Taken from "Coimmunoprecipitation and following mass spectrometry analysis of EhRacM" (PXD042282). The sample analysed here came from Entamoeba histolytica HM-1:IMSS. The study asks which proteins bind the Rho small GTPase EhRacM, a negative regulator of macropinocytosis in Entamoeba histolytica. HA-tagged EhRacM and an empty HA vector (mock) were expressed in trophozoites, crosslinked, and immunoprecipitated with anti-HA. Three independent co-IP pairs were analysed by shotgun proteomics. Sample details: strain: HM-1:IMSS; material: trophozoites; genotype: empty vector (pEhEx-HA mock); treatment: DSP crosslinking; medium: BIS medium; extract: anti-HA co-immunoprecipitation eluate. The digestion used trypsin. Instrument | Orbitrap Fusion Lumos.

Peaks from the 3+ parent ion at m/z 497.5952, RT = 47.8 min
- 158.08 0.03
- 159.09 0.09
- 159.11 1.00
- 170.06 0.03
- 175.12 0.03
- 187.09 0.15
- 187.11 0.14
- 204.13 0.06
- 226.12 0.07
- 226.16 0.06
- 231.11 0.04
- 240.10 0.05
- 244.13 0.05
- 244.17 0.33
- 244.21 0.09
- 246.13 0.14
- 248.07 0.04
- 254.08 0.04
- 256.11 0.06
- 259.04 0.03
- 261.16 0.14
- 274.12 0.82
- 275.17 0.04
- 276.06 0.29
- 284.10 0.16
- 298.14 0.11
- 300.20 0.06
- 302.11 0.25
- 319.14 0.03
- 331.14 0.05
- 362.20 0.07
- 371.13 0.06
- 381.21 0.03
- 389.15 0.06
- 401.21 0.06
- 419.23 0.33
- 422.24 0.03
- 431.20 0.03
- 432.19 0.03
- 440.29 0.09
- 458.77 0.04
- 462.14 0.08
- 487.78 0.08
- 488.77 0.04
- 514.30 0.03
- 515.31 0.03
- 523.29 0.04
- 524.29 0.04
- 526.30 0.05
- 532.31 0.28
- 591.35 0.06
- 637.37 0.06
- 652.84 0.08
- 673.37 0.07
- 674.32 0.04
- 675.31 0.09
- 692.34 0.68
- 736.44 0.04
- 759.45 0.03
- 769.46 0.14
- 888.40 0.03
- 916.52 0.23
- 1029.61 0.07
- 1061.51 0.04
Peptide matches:
1. SVDC[+57.0215]IFSNKPVPK: high
Formula: C66H107N17O20S
Calculated monoisotopic mass: 1489.7599 Da
Intensity explained: 30%
Bond coverage: 6 of 12
Order not shown by the fragments: S1-V2, D3-C4, S7-K9, P10-V11, P12-K13
Matched peaks: y2 = 244.17; y4 = 440.29; y7 = 769.46; y8 = 916.52; y8²⁺ = 458.77; y9 = 1029.61; y9²⁺ = 515.31; y11²⁺ = 652.84; b2 = 187.11; y2-H2O = 226.16; a2 = 159.11; DC[+57.0215]I internal = 389.15
Further peaks fit a co-eluting peptide: DWC[+57.0215]LGTNK [z=2] - y2 = 261.16; b2 = 302.11; y3 = 362.20; y4 = 419.23; b3 = 462.14; y5 = 532.31; y6 = 692.34